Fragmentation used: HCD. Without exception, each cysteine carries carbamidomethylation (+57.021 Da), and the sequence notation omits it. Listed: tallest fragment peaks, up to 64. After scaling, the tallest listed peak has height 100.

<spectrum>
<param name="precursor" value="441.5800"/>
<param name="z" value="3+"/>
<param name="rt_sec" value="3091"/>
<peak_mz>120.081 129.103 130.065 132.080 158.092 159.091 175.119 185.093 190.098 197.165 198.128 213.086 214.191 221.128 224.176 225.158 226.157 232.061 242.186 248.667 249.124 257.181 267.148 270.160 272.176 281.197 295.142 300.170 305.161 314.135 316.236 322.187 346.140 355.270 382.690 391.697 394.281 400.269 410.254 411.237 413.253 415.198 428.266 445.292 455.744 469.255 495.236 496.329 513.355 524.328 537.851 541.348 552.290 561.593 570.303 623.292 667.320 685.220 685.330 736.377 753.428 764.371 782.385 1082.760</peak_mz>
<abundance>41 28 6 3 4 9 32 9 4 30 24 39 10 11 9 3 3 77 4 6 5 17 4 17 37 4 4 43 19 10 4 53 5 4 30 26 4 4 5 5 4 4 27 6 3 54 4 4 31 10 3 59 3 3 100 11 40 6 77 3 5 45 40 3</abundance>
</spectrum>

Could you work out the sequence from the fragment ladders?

With m/z 441.5800 and charge 3+, the precursor has a neutral mass of 1321.718 Da.

y series (read from the C-terminus; start 19.018, water plus a proton):
y1 175.119: +156.101 = R
y2 322.187: +147.068 = F
y3 469.255: +147.068 = F
y4 570.303: +101.048 = T
y5 685.330: +115.027 = D
y6 782.385: +97.055 = P
Gap between the last y ion and the whole peptide (MH+): 540.34 = residues left unassigned

Starting from a proton (1.007), the b series reads from the N-terminus:
b2 242.186: +241.179 = a gap that fits K + L/I (order open)
b3 428.266: +186.080 = W
b4 541.348: +113.082 = L/I
b6 753.428: +212.080 = a gap that fits D + P (order open)

Together the steps give [241.179]WLPDTFFR, with each open stretch written as its mass. Read L as L or I.

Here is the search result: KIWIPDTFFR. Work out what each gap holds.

241.179 = KI (calculated 241.179)
Total: 1321.718 Da calculated, 1321.718 Da from the precursor.

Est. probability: 0.99
Marked peaks:
* 570.303 = y_4
* 685.330 = y_5
* 541.348 = b_4
* 469.255 = y_3
* 322.187 = y_2
* 764.371 = y_6-H2O
* 300.170 = IW internal
* 120.081 = imm(F)
* 667.320 = y_5-H2O
* 782.385 = y_6
* 213.086 = PD internal
* 272.176 = IW-CO internal
* 175.119 = y_1
* 513.355 = a_4
* 382.690 = y_6-H2O(2+)
* 428.266 = b_3
* 391.697 = y_6(2+)
* 305.161 = y_2-NH3
* 221.128 = TF-CO internal
* 314.135 = PDT internal
* 524.328 = b_4-NH3
* 214.191 = a_2
* 159.091 = imm(W)
* 185.093 = PD-CO internal
* 224.176 = b_2-H2O
* 410.254 = b_3-H2O
* 411.237 = b_3-NH3
* 753.428 = b_6
* 249.124 = TF internal
* 242.186 = b_2
* 413.253 = IWI internal
* 158.092 = y_1-NH3
* 267.148 = FF-CO internal
* 400.269 = a_3
* 295.142 = FF internal
* 225.158 = b_2-NH3
* 552.290 = y_4-H2O